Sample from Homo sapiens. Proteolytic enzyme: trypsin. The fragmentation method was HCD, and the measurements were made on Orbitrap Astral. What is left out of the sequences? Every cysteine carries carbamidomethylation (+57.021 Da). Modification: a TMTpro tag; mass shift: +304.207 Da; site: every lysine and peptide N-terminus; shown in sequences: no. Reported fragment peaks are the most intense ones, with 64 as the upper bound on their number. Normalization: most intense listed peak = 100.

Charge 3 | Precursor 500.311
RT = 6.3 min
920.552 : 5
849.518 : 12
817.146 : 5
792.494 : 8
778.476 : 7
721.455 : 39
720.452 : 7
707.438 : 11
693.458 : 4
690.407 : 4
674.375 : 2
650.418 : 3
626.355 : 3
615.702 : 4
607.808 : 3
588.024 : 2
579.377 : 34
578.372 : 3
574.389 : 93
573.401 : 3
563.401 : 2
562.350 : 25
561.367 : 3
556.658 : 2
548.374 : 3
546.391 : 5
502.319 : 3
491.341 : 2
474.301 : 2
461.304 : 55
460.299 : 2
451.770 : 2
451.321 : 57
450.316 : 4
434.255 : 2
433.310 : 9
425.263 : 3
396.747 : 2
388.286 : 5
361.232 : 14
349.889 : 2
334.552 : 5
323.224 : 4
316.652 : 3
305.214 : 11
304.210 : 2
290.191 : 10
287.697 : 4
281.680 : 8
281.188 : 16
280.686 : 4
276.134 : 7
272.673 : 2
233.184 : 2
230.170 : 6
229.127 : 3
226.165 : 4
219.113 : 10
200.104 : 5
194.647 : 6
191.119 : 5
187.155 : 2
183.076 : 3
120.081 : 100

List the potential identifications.
GVIFAGAQK
Reliability: 99%

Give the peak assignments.
120.081 immonium F, 191.119 FA-CO internal, 200.104 AQ internal, 219.113 FA internal, 226.165 y1++, 276.134 FAG internal, 281.680 y2-NH3++, 290.191 y2++, 305.214 whole tag, 433.310 a2+, 451.321 y1+, 461.304 b2+, 546.391 a3+, 561.367 y2-H2O+, 562.350 y2-NH3+, 574.389 b3+, 579.377 y2+, 650.418 y3+, 690.407 y4-NH3+, 693.458 a4+, 707.438 y4+, 721.455 b4+, 778.476 y5+, 792.494 b5+, 849.518 b6+, 920.552 b7+

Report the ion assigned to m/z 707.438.
m/z: 707.438 | Ion: y4+ | Description: the last 4 residues (GAQK), charge 1+

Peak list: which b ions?
b2, b3, b4, b5, b6 and b7.